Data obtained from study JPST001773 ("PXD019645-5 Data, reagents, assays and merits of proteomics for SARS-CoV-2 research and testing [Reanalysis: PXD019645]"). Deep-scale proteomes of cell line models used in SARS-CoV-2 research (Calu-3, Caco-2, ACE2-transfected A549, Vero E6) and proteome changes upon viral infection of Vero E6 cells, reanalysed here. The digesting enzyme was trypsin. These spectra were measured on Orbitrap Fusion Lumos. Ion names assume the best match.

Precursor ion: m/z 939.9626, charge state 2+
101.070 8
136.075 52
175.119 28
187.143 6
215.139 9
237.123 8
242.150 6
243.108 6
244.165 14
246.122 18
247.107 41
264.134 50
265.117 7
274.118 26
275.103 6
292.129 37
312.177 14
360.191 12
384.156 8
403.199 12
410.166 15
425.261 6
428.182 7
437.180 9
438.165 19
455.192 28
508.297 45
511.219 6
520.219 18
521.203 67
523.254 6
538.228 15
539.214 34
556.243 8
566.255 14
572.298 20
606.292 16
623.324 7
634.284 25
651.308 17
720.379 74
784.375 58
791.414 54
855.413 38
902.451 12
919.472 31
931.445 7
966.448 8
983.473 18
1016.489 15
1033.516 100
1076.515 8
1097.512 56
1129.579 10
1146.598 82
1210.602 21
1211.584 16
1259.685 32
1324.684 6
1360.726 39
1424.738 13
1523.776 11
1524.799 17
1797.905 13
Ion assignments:
175.119: y1
312.177: y2
425.261: y3
572.298: y4
784.375: y6
855.413: y7
983.473: y8
1097.512: y9
1210.602: y10
1424.738: y12
292.129: b2
455.192: b3
556.243: b4
508.297: y4-64
623.324: y5-64
720.379: y6-64
791.414: y7-64
919.472: y8-64
966.448: y8-17
1033.516: y9-64
1146.598: y10-64
1259.685: y11-64
1360.726: y12-64
274.118: b2-18
275.103: b2-17
437.180: b3-18
438.165: b3-17
538.228: b4-18
539.214: b4-17
651.308: b5-18
101.070: a1
264.134: a2
931.445: p-17(2+)
428.182: int. YYT
136.075: Imm-Y
Best match: QYYTLLNQAPDM(ox)LHR
P(correct): 99%
Precursor error: +0.7 ppm
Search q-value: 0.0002
Measured neutral mass: 1877.911 Da